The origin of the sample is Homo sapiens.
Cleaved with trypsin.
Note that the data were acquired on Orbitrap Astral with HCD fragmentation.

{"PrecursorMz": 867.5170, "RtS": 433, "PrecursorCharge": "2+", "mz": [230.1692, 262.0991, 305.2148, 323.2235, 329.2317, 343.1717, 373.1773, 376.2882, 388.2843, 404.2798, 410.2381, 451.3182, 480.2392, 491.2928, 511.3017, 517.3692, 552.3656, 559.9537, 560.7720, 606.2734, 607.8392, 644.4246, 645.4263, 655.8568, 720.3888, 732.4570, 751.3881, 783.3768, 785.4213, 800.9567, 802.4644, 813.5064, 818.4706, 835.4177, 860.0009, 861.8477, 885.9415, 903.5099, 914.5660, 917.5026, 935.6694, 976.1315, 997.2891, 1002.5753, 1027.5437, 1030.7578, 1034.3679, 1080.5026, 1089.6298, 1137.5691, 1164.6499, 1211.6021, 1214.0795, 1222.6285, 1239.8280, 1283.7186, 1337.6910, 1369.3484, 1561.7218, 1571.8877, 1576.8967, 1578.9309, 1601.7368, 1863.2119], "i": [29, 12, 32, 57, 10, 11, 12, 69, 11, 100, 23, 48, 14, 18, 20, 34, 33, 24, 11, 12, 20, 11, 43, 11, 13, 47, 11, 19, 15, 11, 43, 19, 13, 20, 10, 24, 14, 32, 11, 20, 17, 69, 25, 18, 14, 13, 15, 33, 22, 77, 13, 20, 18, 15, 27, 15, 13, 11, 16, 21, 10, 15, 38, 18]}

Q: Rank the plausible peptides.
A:
* (+304.21)-VIQSVTSYTK(+304.21) | 99%

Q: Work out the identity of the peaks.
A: whole tag (305.2148); a1 (376.2882); b1 (404.2798); y1 (451.3182); b2 (517.3692); y2 (552.3656); b3 (645.4263); b4 (732.4570); y4-NH3 (785.4213); y4 (802.4644); b5-H2O (813.5064); y5 (903.5099); b6-H2O (914.5660); y6 (1002.5753); y7 (1089.6298); b8-H2O (1164.6499); b9 (1283.7186)

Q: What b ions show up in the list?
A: b1, b2, b3, b4 and b9.

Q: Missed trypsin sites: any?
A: No, none.